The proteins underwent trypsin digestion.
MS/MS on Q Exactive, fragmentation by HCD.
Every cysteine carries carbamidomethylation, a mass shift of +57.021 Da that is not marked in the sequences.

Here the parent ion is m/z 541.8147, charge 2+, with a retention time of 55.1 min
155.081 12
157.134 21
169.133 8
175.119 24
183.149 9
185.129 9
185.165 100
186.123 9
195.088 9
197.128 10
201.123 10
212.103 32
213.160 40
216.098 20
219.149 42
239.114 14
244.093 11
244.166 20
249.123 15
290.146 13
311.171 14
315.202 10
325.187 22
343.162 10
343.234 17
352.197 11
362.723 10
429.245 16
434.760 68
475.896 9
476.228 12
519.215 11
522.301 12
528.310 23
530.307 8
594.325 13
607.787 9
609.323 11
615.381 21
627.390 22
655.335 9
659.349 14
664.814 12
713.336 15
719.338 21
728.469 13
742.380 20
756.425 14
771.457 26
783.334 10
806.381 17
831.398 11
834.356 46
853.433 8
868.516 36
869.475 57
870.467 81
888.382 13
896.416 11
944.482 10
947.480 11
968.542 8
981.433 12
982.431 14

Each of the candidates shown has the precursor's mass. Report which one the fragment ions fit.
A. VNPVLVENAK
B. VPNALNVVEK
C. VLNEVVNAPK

C, peptide VLNEVVNAPK.

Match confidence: 0.99
Annotated peaks: y2 +PK (244.166); y3 +A (315.202); y4 +N (429.245); y5 +V (528.310); y7 +EV (756.425); y8 +N (870.467); b2 +VL (213.160); y8-NH3 (853.433); a2 (185.165); internal NEV (343.162)